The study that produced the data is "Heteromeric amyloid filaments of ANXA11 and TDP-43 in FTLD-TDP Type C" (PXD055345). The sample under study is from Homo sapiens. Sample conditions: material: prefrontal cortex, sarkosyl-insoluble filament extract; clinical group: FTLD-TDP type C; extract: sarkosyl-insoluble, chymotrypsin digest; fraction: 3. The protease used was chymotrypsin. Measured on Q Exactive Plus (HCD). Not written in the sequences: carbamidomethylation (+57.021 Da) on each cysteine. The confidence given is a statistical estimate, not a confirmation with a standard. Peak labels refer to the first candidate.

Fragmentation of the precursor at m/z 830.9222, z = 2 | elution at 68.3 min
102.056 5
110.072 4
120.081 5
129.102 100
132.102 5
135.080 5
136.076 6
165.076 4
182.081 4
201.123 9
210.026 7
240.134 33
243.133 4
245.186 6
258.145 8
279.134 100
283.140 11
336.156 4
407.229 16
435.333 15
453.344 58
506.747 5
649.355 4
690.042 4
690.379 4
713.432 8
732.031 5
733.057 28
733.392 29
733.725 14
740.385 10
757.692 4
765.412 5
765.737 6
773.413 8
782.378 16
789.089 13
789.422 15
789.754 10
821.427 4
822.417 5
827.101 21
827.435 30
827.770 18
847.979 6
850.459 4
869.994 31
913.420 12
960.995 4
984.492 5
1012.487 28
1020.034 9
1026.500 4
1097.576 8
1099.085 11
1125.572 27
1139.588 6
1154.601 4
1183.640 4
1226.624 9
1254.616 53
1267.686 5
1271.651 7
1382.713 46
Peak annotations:
182.081: y1
279.134: y2
407.229: y3
649.355: y5
773.413: y13^2
782.378: b7
913.420: b8
1012.487: b9
506.747: b9^2
1125.572: b10
1254.616: b11
1382.713: b12
740.385: b13^2
201.123: a2
984.492: a9
1097.576: a10
1226.624: a11
102.056: imm. E
136.076: imm. Y
Peptide candidates:
* DLPRQGDMVLEKPY (0.99)
Formula: C73H117N19O23S; Calculated mass: 1659.8290 Da; Bonds covered: 8 of 13; Protein match: Mitochondrial inner membrane m-AAA protease component AFG3L2 (AFG3L2, Q9Y4W6); Residues the ladder does not order: L2-D7